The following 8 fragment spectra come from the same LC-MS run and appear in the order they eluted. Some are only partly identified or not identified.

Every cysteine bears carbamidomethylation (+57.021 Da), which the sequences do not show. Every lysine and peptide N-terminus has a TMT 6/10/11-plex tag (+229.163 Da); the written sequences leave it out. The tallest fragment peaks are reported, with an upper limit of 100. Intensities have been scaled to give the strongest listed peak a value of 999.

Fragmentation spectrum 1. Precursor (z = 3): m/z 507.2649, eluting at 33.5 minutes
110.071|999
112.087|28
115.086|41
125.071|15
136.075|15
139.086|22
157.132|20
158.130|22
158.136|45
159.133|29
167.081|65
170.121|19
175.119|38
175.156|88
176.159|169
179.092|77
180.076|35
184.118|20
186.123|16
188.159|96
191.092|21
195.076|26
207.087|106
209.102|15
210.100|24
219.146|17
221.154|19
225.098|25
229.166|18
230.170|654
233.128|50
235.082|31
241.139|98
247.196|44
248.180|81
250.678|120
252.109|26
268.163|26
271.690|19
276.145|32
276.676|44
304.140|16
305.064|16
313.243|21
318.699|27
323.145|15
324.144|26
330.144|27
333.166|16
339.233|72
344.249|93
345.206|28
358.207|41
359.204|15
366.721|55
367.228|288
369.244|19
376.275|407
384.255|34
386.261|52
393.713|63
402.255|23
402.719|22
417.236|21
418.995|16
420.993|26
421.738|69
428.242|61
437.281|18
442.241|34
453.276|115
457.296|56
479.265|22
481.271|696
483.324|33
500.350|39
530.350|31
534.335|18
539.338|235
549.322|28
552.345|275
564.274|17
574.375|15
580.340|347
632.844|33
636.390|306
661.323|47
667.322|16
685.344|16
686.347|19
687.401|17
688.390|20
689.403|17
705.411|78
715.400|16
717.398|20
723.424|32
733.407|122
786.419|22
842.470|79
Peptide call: HNVHS[Phospho]PYK (prob. 99%)
Modifications: phosphorylation on S5; Formula: C60[13C]8H105N16[15N]2O19P; Monoisotopic mass: 1518.7750 Da
Fragment ions: {"110.07": "Imm-H", "481.27": "b2", "230.17": "whole tag", "376.28": "y1", "580.34": "b3", "636.39": "y3", "367.23": "b1", "552.35": "a3", "539.34": "y2", "453.28": "a2", "241.14": "b2^2", "842.47": "y5-H3PO4", "705.41": "y4-H3PO4", "339.23": "a1", "421.74": "y5-H3PO4^2", "393.71": "b5-H3PO4^2", "442.24": "b6-H3PO4^2", "318.70": "y3^2", "786.42": "b5-H3PO4", "717.40": "b4", "184.12": "b1^2", "689.40": "a4", "305.06": "int(HS[Phospho])", "136.08": "Imm-Y", "359.20": "b4^2"}

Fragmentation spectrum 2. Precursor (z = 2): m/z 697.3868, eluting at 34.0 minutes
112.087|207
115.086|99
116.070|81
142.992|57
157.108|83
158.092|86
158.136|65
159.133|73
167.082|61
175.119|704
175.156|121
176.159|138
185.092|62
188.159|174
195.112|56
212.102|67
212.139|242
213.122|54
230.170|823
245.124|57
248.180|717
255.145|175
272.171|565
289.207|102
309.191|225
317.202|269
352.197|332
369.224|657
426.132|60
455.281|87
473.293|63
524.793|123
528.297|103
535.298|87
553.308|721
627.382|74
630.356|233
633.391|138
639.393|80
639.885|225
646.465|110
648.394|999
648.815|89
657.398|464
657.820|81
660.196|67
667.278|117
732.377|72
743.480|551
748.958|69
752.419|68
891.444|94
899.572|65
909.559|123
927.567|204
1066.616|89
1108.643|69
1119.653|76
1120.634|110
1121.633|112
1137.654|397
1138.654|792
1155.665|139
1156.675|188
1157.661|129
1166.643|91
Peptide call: SKS[Phospho]PSPPR (prob. 98%)
Modifications: phosphorylation on S3; Formula: C52[13C]8H103N14[15N]2O19P; Monoisotopic mass: 1392.7532 Da
Fragment ions: {"648.39": "precursor-H3PO4^2", "230.17": "whole tag", "553.31": "y5", "175.12": "y1", "369.22": "y3", "272.17": "y2", "743.48": "b3-H3PO4", "352.20": "y3-NH3", "317.20": "b1", "112.09": "Imm-R-NH3", "927.57": "b5-H3PO4", "255.15": "y2-NH3", "646.47": "a2", "289.21": "a1", "535.30": "y5-H2O", "158.09": "y1-NH3", "157.11": "y1-H2O", "185.09": "int(PS)", "167.08": "int(PS-H2O)", "195.11": "int(PP)"}

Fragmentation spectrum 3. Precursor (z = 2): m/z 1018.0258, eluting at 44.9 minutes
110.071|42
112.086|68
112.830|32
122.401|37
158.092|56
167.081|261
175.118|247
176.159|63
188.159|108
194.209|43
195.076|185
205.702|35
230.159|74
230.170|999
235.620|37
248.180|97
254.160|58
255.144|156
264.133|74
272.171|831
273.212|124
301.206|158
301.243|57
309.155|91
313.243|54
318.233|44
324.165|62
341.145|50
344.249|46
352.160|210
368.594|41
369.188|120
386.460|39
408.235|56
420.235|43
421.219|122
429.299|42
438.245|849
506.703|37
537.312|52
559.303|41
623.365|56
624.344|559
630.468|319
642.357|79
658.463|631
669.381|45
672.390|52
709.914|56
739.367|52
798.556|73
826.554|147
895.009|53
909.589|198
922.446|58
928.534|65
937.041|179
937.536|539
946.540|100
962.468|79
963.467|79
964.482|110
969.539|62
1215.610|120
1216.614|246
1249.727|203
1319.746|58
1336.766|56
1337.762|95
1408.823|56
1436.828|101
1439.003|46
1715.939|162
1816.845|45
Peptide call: AKPAM[Oxidation]PQDSVPS[Phospho]PR (prob. 99%)
Modifications: oxidation on M5 and phosphorylation on S12; Formula: C79[13C]8H146N21[15N]2O28PS; Monoisotopic mass: 2034.0375 Da
Fragment ions: {"230.17": "whole tag", "438.25": "y4-H3PO4", "272.17": "y2", "658.46": "b2", "624.34": "y6-H3PO4", "630.47": "a2", "175.12": "y1", "1249.73": "b8-CH4SO", "909.59": "b5-CH4SO", "301.21": "b1", "255.14": "y2-NH3", "826.55": "b4", "273.21": "a1", "964.48": "y9-H3PO4", "798.56": "a4", "112.09": "Imm-R-NH3", "254.16": "y2-H2O", "922.45": "b13-NH3^2", "158.09": "y1-NH3", "1336.77": "b9-CH4SO", "537.31": "y5-H3PO4", "739.37": "y7-H3PO4", "341.15": "int(PQD)"}

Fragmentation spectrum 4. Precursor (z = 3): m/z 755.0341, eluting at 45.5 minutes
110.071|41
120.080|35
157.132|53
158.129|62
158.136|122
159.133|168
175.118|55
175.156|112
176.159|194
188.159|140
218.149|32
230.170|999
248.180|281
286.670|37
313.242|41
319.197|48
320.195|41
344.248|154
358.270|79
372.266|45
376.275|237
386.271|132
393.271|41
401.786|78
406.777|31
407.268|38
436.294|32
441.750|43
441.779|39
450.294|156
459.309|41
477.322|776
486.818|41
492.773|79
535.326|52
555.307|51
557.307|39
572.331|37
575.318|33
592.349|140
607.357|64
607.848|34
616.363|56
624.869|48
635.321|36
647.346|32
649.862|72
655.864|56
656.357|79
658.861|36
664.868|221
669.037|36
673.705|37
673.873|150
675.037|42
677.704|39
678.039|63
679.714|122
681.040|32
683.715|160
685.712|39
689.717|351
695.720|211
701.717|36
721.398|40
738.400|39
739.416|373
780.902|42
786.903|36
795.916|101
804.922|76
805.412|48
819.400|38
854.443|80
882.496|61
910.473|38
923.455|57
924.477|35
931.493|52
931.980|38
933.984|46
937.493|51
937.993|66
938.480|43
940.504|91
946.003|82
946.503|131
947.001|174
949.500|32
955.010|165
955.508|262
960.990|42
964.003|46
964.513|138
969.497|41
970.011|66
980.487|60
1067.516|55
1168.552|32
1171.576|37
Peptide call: RKS[Phospho]STSGS[Phospho]DFDTK (prob. 55%); RKSS[Phospho]TSGS[Phospho]DFDTK (prob. 20%); RKS[Phospho]STS[Phospho]GSDFDTK (prob. 15%)
Fragment ions, assuming the first: {"230.17": "whole tag", "477.32": "y2", "739.42": "y4", "376.28": "y1", "450.29": "b4-H3PO4^2", "592.35": "y3", "386.27": "b1", "854.44": "y5", "980.49": "y7-H3PO4", "1067.52": "y8-H3PO4", "372.27": "b2^2", "459.31": "y2-H2O", "120.08": "Imm-F", "575.32": "y3-NH3", "406.78": "b3-H3PO4^2"}

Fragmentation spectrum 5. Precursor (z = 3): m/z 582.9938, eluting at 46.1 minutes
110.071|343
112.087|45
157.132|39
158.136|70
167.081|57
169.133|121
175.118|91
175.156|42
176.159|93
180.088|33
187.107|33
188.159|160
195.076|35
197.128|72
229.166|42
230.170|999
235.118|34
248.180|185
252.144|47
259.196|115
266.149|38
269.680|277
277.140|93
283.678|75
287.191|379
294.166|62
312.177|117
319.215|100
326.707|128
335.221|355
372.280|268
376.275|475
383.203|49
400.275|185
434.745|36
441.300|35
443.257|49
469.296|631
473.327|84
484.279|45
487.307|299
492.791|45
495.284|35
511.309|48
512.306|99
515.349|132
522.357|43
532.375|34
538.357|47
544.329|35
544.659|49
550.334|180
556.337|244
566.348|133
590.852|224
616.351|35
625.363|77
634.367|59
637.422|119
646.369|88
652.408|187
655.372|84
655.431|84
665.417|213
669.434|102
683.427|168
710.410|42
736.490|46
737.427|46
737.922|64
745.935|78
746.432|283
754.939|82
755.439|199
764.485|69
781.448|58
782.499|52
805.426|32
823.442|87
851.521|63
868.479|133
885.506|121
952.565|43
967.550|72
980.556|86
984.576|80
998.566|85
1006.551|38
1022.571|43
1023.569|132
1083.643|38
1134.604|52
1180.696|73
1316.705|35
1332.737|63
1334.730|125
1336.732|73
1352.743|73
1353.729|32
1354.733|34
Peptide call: GIS[Phospho]PVVSEHRK (prob. 99%)
Modifications: phosphorylation on S3; Formula: C68[13C]8H130N19[15N]2O23P; Monoisotopic mass: 1745.9595 Da
Fragment ions: {"230.17": "whole tag", "469.30": "b3-H3PO4", "376.28": "y1", "287.19": "b1", "335.22": "y3^2", "110.07": "Imm-H", "372.28": "a2", "590.85": "y8^2", "665.42": "b5-H3PO4", "652.41": "y3-NH3", "400.28": "b2", "550.33": "precursor-H3PO4^3", "566.35": "b4-H3PO4", "868.48": "y5-NH3", "515.35": "y2-NH3", "326.71": "y3-NH3^2", "169.13": "int(PV-CO)", "885.51": "y5", "259.20": "a1", "669.43": "y3", "980.56": "b8-H3PO4", "984.58": "y6", "625.36": "y9-H3PO4^2", "1180.70": "y8", "197.13": "int(PV)", "967.55": "y6-NH3", "764.49": "b6-H3PO4", "851.52": "b7-H3PO4", "294.17": "int(HR)", "781.45": "y4-NH3", "443.26": "y5^2", "484.28": "y6-NH3^2", "492.79": "y6^2", "112.09": "Imm-R-NH3", "1083.64": "y7", "434.75": "y5-NH3^2", "532.38": "y2", "187.11": "int(VS)"}

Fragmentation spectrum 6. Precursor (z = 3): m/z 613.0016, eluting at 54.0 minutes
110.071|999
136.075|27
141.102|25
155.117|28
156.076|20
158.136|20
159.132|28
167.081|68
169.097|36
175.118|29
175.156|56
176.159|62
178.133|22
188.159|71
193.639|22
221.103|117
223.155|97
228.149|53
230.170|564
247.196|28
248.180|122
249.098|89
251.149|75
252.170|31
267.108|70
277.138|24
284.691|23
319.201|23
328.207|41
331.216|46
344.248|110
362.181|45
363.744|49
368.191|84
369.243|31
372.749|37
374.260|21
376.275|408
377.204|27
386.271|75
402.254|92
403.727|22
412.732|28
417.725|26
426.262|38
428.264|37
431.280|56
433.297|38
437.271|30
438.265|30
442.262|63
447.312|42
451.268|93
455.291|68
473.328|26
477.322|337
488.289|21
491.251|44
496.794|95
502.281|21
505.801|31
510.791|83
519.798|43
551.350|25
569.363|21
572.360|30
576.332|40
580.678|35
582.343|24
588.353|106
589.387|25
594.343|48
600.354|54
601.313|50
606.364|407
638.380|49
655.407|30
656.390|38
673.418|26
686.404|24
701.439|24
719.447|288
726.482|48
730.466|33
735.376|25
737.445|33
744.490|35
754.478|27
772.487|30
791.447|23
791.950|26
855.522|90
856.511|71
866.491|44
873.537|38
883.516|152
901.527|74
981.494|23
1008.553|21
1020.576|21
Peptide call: RS[Phospho]LSVEHLETK (prob. 98%)
Modifications: phosphorylation on S2; Formula: C71[13C]8H136N19[15N]2O26P; Monoisotopic mass: 1835.9912 Da
Fragment ions: {"110.07": "Imm-H", "230.17": "whole tag", "376.28": "y1", "606.36": "y3", "477.32": "y2", "719.45": "y4", "883.52": "b6-H3PO4", "588.35": "y3-H2O", "223.16": "int(HL-CO)", "249.10": "int(EH-H2O)", "368.19": "b4-H2O^2", "510.79": "b7-H3PO4^2", "386.27": "b1", "251.15": "int(HL)", "856.51": "y5", "267.11": "int(EH)", "455.29": "b2-H3PO4", "442.26": "b6-H3PO4^2", "228.15": "b2-H3PO4^2", "491.25": "b6^2", "328.21": "b4-H3PO4^2", "655.41": "b4-H3PO4", "754.48": "b5-H3PO4", "417.73": "b5-H2O^2", "735.38": "b4-H2O", "701.44": "y4-H2O", "277.14": "b2^2", "981.49": "b6", "284.69": "b3-H3PO4^2", "193.64": "b1^2", "1020.58": "b7-H3PO4"}

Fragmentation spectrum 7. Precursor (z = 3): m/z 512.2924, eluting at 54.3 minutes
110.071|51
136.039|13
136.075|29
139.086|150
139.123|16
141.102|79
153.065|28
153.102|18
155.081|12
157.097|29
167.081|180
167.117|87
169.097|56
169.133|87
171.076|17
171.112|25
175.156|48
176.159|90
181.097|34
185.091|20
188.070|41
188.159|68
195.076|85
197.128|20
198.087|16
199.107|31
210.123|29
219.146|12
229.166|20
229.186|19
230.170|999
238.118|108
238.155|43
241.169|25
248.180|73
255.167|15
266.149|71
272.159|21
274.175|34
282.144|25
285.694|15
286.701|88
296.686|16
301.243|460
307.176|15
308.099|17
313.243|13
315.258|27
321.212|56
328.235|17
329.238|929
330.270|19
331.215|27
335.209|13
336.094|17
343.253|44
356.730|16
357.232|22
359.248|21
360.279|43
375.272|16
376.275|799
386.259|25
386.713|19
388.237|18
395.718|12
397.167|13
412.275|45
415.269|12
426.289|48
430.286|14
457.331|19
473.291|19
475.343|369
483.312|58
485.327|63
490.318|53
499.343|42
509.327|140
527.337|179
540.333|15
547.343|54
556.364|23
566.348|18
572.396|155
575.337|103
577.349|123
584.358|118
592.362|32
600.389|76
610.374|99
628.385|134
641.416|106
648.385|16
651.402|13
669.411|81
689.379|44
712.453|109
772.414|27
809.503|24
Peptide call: VPTTPAS[Phospho]PVK (prob. 99%)
Modifications: phosphorylation on S7; Formula: C61[13C]8H118N13[15N]2O21P; Monoisotopic mass: 1533.8573 Da
Fragment ions: {"230.17": "whole tag", "329.24": "b1", "376.28": "y1", "301.24": "a1", "475.34": "y2", "527.34": "b3", "572.40": "y3", "509.33": "b3-H2O", "628.39": "b4", "712.45": "y5-H3PO4", "641.42": "y4-H3PO4", "610.37": "b4-H2O", "286.70": "y3^2", "169.13": "int(PV-CO)", "141.10": "int(PA-CO)", "600.39": "a4", "321.21": "y4-H3PO4^2", "169.10": "int(PA)", "426.29": "b2", "499.34": "a3", "181.10": "int(PT-H2O)", "199.11": "int(PT)", "171.11": "int(PT-CO)", "809.50": "y6-H3PO4", "359.25": "y1-NH3", "197.13": "int(PV)", "457.33": "y2-H2O", "336.09": "int(PAS[Phospho])", "356.73": "y5-H3PO4^2"}

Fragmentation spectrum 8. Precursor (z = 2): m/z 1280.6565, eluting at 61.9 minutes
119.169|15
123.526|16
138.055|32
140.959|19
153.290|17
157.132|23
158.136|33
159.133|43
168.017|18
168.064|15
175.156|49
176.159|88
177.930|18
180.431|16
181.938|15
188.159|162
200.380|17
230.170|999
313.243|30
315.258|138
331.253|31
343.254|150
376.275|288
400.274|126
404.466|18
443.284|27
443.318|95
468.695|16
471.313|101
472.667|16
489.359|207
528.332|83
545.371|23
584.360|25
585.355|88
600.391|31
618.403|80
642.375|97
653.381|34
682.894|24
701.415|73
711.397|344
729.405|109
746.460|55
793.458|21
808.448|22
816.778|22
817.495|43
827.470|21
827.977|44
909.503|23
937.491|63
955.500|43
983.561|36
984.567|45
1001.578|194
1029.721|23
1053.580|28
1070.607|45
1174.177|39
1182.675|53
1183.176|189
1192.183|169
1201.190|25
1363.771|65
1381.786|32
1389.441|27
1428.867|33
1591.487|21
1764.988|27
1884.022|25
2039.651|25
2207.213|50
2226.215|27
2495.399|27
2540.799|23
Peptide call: LGAGGGS[Phospho]PEKS[Phospho]PSAQELK (prob. 70%); LGAGGGSPEKS[Phospho]PS[Phospho]AQELK (prob. 15%); LGAGGGS[Phospho]PEKSPS[Phospho]AQELK (prob. 15%)
Fragment ions, assuming the first: {"230.17": "whole tag", "711.40": "b7-H3PO4", "376.28": "y1", "489.36": "y2", "1001.58": "y7", "343.25": "b1", "315.26": "a1", "400.27": "b2", "471.31": "b3", "642.38": "b6", "443.32": "a3", "585.36": "b5", "528.33": "b4", "618.40": "y3", "937.49": "b9-H3PO4", "746.46": "y4", "1070.61": "y8-H3PO4", "817.50": "y5", "983.56": "y7-H2O", "600.39": "y3-H2O", "584.36": "int(PEK)", "808.45": "b8-H3PO4"}

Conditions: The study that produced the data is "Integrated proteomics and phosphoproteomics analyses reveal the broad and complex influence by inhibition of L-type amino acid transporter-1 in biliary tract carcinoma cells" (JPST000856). Sample source (organism): Homo sapiens. Conditions of this sample: strain: KKU-100; material: biliary tract cancer cells; extract: IMAC phosphopeptide enrichment. Proteins were subjected to digestion with trypsin. For these measurements the instrument was Q Exactive.